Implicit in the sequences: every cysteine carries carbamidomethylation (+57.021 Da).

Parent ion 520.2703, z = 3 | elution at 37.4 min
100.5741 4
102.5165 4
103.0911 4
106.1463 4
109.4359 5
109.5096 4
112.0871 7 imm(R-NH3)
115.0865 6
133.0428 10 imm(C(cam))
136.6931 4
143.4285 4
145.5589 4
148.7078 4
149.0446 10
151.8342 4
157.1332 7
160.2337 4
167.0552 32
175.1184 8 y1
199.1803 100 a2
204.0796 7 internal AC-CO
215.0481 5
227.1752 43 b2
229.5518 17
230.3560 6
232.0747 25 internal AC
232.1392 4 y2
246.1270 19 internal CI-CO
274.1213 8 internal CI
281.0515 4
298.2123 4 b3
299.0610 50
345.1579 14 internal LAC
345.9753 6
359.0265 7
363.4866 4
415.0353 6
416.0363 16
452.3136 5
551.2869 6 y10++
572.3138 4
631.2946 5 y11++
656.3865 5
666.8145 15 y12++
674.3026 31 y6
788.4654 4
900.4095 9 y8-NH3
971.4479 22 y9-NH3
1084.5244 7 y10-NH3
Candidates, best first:
  LLACIASRPGQCGR | fairly high, 90%
Mods: only the fixed ones; Calculated monoisotopic mass: 1557.7868 Da; Precursor mass error: +1.5 ppm; Matched intensity: 59%; Backbone bonds with an ion: 6 of 13; Source protein: Small ribosomal subunit protein eS8 (RPS8, P62241); Organism: Homo sapiens; Residues the ladder does not order: I5-R8, P9-C12

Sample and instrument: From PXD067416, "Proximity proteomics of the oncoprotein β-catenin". organism=Homo sapiens. Sample conditions: strain: HEK293T; material: cells, streptavidin pull-down of biotinylated proteins; treatment: biotin; dose: 500 µM biotin; time: 0.5 h biotin labelling; medium: DMEM with 10% fetal bovine serum. enzyme=trypsin. Data were collected with HCD fragmentation on LTQ Orbitrap Velos.